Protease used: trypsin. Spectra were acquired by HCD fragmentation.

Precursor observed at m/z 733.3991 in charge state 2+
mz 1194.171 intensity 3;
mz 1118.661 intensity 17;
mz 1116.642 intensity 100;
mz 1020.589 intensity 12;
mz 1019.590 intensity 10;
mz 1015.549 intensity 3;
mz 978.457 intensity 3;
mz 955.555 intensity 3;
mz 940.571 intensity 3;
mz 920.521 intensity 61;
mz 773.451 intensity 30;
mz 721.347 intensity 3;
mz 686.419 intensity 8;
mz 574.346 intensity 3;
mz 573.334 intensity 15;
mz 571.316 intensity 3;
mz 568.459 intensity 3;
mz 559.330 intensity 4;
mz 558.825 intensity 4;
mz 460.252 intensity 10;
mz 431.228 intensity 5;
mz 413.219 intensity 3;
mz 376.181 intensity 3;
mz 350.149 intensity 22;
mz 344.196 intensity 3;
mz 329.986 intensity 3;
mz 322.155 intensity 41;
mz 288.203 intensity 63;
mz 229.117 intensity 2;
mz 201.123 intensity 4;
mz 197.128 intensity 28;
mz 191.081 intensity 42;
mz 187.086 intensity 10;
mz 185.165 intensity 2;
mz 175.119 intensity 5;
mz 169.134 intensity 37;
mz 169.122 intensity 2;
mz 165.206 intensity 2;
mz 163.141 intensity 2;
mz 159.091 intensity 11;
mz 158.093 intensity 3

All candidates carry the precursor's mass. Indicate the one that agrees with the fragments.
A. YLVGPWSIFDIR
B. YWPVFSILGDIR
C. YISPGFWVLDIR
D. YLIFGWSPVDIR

Best fit: B

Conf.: confident, 99%
Fragment ions: 158.093 y1-NH3; 159.091 W immonium; 169.134 internal PV-CO; 175.119 y1; 197.128 internal PV; 201.123 internal SI; 229.117 internal DI; 288.203 y2; 322.155 a2; 344.196 internal PVF; 350.149 b2; 431.228 internal PVFS; 460.252 y4; 558.825 y10 2+; 559.330 y10 2+ iso1; 573.334 y5; 686.419 y6; 773.451 y7; 920.521 y8; 1019.590 y9; 1020.589 y9 iso1; 1116.642 y10